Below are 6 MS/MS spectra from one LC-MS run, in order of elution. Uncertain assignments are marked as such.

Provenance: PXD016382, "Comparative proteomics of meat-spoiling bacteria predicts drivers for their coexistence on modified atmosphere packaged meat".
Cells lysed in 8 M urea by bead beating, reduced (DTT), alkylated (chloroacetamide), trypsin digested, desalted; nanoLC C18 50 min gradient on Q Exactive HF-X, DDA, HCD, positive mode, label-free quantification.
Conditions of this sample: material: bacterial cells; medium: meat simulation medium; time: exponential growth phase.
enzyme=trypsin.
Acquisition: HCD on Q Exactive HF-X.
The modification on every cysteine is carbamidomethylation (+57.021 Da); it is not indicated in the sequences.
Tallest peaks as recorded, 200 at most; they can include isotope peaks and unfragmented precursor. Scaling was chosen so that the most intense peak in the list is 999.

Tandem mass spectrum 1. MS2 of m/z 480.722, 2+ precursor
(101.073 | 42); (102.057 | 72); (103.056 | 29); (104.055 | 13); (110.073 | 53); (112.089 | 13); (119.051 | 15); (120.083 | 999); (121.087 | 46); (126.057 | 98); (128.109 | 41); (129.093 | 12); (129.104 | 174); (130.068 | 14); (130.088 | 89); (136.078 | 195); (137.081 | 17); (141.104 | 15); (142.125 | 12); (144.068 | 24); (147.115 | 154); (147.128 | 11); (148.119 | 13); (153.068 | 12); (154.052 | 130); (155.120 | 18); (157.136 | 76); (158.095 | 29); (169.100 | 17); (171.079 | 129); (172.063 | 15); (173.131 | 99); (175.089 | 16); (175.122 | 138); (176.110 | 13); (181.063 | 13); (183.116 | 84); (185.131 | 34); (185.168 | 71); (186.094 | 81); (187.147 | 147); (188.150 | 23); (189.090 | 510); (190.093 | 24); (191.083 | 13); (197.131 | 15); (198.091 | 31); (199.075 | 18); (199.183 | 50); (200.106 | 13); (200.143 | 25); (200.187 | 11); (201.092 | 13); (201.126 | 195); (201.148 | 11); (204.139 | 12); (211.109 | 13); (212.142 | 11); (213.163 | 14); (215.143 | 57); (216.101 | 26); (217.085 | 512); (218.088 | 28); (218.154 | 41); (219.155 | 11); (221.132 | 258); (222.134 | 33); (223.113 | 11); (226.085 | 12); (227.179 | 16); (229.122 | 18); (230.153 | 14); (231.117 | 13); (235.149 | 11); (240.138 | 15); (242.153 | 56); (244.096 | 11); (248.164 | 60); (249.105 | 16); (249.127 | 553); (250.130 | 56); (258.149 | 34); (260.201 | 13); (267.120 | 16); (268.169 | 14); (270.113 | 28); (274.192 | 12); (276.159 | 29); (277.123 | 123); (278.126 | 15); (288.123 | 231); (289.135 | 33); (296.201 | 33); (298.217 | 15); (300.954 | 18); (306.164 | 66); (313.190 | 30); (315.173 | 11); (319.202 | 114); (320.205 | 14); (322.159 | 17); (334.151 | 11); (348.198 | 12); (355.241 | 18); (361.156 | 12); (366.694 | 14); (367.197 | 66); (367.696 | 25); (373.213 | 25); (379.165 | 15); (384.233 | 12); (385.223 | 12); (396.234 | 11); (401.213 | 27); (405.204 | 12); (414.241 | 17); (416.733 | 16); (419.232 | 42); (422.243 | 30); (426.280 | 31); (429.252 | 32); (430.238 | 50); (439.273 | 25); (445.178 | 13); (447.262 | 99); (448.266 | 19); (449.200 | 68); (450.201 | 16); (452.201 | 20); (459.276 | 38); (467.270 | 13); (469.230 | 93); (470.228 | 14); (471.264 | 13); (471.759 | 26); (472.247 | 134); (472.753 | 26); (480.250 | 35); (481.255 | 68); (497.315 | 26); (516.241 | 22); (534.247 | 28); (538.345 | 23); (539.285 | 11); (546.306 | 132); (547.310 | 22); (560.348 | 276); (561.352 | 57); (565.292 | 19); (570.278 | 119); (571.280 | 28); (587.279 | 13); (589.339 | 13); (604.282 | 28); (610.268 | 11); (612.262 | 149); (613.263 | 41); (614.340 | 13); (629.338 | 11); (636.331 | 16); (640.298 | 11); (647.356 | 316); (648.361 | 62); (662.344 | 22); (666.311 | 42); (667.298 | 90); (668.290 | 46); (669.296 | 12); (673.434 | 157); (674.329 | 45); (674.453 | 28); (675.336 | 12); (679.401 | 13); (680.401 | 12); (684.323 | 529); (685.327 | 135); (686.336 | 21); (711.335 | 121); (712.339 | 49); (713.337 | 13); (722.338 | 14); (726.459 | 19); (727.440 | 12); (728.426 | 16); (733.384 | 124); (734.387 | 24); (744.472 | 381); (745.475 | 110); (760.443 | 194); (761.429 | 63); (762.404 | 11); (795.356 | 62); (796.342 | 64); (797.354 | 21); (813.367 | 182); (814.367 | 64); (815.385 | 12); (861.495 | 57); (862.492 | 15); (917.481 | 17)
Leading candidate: FENTYMR
Confidence in the match: 98%
PTMs: none; Bond coverage: 6 of 6
Peak labels: 102.06 is imm E, 104.06 is imm M, 112.09 is imm R-NH3, 120.08 is imm F, 121.09 is imm F iso1, 136.08 is imm Y, 137.08 is imm Y iso1, 158.10 is y1-NH3, 175.12 is y1, 249.13 is a2, 250.13 is a2 iso1, 277.12 is b2, 278.13 is b2 iso1, 289.14 is y2-NH3, 306.16 is y2, 334.15 is y5-NH3++, 361.16 is internal-NTY-H2O, 379.17 is internal-NTY, 452.20 is y3-NH3, 469.23 is y3, 570.28 is y4, 571.28 is y4 iso1, 666.31 is y5-H2O, 667.30 is y5-NH3, 684.32 is y5, 685.33 is y5 iso1, 686.34 is y5 iso2, 795.36 is y6-H2O, 796.34 is y6-NH3, 813.37 is y6, 814.37 is y6 iso1

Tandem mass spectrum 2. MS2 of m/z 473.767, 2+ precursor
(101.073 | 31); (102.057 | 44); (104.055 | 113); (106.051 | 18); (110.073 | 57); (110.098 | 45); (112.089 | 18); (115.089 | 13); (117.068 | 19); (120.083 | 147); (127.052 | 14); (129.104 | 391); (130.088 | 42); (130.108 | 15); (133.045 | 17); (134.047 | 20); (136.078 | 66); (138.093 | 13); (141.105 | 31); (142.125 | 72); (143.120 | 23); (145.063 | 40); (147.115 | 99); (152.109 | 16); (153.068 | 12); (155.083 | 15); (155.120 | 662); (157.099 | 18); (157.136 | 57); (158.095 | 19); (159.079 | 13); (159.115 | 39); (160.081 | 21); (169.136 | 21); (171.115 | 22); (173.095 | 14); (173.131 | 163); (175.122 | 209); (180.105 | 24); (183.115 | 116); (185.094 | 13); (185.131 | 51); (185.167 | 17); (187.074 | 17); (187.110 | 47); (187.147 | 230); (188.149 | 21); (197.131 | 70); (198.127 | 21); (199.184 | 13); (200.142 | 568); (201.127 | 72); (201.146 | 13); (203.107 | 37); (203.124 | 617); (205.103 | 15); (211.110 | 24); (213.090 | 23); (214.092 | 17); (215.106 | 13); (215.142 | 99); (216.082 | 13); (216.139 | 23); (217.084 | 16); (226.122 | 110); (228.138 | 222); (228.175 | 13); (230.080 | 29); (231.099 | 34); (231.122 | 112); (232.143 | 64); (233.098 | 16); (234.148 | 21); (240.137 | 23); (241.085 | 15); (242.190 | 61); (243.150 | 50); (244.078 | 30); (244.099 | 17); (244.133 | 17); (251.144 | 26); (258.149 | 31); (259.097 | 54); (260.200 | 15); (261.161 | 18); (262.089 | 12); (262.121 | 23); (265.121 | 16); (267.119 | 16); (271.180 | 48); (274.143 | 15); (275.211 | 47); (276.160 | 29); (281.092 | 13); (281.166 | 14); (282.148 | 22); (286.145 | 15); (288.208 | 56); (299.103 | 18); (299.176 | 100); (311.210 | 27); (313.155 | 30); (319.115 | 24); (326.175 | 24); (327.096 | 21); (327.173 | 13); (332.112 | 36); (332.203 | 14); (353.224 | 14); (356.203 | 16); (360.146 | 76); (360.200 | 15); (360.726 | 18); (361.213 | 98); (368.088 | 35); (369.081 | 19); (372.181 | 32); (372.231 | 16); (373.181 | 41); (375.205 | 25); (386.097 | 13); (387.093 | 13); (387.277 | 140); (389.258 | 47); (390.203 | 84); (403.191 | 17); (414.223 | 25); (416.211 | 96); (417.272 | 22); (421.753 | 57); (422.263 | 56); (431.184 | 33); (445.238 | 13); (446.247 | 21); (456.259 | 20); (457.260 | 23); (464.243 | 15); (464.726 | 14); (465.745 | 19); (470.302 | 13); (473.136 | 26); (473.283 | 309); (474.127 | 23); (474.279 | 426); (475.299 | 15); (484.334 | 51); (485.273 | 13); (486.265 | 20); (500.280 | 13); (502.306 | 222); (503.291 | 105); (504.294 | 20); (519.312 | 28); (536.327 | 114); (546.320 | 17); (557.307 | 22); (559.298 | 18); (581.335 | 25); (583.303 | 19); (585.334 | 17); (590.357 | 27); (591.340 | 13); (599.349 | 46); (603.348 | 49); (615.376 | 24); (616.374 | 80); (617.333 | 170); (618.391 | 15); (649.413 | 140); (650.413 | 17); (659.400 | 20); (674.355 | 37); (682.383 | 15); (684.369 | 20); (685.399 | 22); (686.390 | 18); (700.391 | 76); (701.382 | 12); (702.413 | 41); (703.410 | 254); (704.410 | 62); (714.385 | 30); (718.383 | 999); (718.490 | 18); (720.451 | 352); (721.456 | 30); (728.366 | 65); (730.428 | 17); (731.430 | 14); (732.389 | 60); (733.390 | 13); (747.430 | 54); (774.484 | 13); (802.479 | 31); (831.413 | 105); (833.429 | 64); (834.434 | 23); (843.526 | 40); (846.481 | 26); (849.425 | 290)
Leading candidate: GSVSILNEK
Confidence in the match: 90%
PTMs: none; Bond coverage: 7 of 8
Peak labels: 102.06 is imm E, 117.07 is a2, 127.05 is b2-H2O, 129.10 is y1-H2O, 130.09 is y1-NH3, 130.11 is y1-H2O iso1, 145.06 is b2, 147.12 is y1, 216.14 is a3, 226.12 is b3-H2O, 244.13 is b3, 258.15 is y2-H2O, 276.16 is y2, 313.16 is b4-H2O, 373.18 is y3-NH3, 390.20 is y3, 486.27 is y4-NH3, 503.29 is y4, 504.29 is y4 iso1, 599.35 is y5-NH3, 616.37 is y5, 685.40 is y6-H2O, 703.41 is y6, 704.41 is y6 iso1, 802.48 is y7
Probable second peptide in the scan: VMTDDVIR/2 at m/z 474.75, with 175.12 is y1, 231.12 is b2, 288.21 is y2, 387.28 is y3, 502.31 is y4, 617.33 is y5, 718.38 is y6, 849.43 is y7

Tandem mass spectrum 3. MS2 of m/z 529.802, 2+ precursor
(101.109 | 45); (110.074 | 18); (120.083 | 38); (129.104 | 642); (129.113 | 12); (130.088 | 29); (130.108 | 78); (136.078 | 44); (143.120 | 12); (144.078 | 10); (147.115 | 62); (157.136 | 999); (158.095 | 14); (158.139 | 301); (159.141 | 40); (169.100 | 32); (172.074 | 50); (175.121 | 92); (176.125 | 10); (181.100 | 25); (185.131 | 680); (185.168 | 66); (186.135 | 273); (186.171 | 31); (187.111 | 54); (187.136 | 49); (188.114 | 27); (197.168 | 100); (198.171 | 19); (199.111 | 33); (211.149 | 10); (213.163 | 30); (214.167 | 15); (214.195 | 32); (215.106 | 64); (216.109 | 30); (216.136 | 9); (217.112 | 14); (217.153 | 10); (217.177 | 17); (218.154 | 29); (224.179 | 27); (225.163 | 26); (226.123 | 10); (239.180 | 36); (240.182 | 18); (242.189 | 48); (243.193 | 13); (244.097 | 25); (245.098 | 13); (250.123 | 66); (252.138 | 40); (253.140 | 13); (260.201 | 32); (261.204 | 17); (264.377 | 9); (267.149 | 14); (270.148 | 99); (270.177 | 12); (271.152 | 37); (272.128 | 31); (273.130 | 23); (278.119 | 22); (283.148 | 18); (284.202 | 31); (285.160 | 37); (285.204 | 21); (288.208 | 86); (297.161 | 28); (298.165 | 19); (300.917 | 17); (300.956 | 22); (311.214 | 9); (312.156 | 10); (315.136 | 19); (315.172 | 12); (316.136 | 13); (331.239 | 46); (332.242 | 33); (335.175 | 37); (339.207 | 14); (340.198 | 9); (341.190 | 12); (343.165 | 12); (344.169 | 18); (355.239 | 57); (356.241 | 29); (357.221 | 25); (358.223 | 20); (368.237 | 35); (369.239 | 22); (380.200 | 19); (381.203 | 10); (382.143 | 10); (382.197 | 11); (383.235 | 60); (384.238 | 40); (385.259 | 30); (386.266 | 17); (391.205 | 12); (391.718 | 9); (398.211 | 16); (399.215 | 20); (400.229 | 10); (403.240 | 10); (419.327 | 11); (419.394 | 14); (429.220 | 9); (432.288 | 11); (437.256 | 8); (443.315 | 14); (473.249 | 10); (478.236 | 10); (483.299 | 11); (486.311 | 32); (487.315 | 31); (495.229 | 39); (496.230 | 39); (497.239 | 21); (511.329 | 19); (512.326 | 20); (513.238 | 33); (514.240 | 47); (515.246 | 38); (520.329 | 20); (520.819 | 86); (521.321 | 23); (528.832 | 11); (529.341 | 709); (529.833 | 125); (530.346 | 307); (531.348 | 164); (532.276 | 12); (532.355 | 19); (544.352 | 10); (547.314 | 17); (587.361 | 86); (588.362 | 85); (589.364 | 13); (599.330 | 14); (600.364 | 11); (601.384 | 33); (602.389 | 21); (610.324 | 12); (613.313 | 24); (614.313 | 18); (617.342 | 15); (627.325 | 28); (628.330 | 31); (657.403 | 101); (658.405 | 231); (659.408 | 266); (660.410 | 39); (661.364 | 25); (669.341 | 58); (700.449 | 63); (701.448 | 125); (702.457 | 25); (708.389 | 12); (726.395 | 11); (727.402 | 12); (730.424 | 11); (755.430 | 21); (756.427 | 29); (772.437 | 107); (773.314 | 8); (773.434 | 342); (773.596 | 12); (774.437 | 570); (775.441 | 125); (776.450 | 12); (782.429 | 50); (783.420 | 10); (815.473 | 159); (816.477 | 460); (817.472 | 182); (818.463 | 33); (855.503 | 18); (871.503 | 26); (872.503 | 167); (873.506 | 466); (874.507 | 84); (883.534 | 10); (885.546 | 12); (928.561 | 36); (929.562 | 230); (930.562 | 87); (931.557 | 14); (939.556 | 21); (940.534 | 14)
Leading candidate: NGILNSEIAK
Confidence in the match: 85%
Next best: anything else (15%)
PTMs: none; Bond coverage: 8 of 9
Peak labels: 101.11 is imm K, 129.10 is y1-H2O, 130.09 is y1-NH3, 130.11 is y1-H2O iso1, 144.08 is a2, 147.12 is y1, 172.07 is b2, 218.15 is y2, 267.15 is b3-H2O, 285.16 is b3, 331.24 is y3, 547.31 is y5, 599.33 is b6, 661.36 is y6
Probable second peptide in the scan: ALVDGAPTAIK/2 at m/z 528.32, with 185.13 is b2, 260.20 is y2, 284.20 is b3, 432.29 is y4, 529.34 is y5, 657.40 is y7, 772.44 is y8, 871.50 is y9

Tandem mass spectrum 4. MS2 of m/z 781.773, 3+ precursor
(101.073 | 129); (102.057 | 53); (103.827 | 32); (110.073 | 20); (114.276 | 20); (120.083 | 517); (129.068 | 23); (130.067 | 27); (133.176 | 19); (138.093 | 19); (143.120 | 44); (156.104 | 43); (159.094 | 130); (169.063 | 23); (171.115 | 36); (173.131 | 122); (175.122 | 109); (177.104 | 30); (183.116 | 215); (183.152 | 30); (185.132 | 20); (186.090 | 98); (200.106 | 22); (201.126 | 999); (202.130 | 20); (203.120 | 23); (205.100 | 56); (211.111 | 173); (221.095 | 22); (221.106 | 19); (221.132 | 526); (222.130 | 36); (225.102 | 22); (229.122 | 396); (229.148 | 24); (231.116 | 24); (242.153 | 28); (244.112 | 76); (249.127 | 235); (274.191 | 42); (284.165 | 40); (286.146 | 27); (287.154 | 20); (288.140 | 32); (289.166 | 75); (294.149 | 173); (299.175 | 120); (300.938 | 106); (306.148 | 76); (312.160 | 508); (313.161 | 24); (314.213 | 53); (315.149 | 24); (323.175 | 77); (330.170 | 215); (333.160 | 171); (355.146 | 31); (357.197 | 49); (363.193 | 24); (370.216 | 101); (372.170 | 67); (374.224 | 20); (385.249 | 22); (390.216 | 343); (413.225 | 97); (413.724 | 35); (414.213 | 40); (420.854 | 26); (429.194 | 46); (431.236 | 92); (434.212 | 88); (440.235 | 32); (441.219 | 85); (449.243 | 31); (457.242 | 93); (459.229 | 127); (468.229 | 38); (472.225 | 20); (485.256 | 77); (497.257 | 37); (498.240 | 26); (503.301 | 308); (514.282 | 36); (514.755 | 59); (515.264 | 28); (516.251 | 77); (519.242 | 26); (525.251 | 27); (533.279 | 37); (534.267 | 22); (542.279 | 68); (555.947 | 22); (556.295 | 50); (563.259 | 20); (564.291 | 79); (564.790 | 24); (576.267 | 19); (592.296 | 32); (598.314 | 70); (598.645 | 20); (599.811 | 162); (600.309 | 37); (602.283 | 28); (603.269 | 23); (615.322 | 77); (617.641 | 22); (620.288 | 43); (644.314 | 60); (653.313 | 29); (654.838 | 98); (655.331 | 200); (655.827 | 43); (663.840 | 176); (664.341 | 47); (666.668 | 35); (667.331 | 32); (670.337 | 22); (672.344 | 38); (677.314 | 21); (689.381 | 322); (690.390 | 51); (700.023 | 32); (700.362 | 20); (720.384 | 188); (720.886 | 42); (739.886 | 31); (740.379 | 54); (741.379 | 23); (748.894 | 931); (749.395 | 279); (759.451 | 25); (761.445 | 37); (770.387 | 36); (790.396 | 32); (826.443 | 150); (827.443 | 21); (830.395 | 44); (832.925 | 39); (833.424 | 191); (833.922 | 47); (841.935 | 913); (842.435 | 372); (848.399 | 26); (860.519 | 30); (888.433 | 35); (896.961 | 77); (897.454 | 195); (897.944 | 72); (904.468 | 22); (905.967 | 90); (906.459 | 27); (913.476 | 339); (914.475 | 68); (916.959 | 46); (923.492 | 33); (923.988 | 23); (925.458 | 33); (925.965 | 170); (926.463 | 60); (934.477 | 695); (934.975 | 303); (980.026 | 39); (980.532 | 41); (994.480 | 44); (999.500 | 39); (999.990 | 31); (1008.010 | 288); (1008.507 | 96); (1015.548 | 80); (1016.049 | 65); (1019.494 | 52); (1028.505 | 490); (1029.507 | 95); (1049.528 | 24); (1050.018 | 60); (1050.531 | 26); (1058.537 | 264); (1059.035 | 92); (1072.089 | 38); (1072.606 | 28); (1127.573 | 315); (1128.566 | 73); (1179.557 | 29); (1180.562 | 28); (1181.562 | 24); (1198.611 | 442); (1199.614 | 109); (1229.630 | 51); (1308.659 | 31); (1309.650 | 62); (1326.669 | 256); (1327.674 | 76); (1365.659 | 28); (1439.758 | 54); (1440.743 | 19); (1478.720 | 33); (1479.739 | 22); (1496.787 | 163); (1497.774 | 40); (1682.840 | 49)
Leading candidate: none found

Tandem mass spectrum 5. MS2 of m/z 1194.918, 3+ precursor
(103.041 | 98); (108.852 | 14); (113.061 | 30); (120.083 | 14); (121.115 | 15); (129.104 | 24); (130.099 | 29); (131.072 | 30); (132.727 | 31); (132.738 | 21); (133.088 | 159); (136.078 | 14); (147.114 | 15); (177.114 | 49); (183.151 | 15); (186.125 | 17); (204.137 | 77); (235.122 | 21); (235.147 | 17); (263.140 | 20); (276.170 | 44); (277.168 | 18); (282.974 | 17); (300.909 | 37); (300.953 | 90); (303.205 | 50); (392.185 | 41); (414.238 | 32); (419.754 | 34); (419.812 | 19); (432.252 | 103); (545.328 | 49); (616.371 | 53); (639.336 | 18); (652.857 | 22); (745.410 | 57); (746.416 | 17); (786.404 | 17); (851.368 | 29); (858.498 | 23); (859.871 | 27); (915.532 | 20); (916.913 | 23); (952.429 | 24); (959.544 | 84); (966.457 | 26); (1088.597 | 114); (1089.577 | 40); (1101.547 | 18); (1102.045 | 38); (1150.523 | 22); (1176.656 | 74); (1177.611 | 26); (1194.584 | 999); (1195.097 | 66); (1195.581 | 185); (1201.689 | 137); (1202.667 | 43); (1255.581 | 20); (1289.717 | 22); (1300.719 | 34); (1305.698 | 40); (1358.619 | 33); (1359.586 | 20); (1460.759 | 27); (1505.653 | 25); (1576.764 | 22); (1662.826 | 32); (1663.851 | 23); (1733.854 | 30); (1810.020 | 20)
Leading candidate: TTNNANEIAHYEFGSSLASDCVLETIEAIEVGK
Confidence in the match: 99%
PTMs: only the fixed ones; Bond coverage: 18 of 32
Peak labels: 120.08 is imm F, 129.10 is y1-H2O, 136.08 is imm Y, 147.11 is y1, 186.13 is y2-H2O, 204.14 is y2, 303.21 is y3, 414.24 is y4-H2O, 432.25 is y4, 545.33 is y5, 616.37 is y6, 745.41 is y7, 746.42 is y7 iso1, 858.50 is y8, 859.87 is b16-H2O++, 916.91 is b17-NH3++, 952.43 is b18-NH3++, 959.54 is y9, 1088.60 is y10, 1201.69 is y11, 1300.72 is y12, 1358.62 is b12, 1460.76 is y13, 1505.65 is b13, 1576.76 is y29++, 1662.83 is y15, 1733.85 is y16

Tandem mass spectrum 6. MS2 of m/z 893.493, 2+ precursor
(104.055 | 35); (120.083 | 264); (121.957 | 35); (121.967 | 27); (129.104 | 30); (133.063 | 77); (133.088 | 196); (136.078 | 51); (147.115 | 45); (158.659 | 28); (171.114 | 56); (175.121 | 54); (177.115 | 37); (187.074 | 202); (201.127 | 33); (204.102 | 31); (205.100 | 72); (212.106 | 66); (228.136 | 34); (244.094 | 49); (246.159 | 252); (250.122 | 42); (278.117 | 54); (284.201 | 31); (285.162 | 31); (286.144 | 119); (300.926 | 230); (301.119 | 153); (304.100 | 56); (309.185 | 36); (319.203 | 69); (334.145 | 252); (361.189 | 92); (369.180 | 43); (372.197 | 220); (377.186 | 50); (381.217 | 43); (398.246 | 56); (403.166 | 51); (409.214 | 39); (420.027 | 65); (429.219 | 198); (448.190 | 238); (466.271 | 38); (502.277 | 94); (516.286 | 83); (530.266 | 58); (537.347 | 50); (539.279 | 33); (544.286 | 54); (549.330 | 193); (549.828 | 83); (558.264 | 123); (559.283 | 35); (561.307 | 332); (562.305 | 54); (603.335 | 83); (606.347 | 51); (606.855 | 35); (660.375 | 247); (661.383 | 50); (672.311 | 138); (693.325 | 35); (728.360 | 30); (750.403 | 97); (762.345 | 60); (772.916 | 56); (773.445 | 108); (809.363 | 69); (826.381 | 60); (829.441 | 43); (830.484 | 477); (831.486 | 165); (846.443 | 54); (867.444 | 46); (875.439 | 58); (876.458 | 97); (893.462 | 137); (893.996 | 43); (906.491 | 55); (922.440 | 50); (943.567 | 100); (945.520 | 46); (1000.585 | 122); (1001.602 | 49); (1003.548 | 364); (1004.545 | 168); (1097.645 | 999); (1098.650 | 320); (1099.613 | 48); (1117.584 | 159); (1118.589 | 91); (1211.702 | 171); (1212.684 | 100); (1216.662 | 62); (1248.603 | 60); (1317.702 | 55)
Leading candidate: unassigned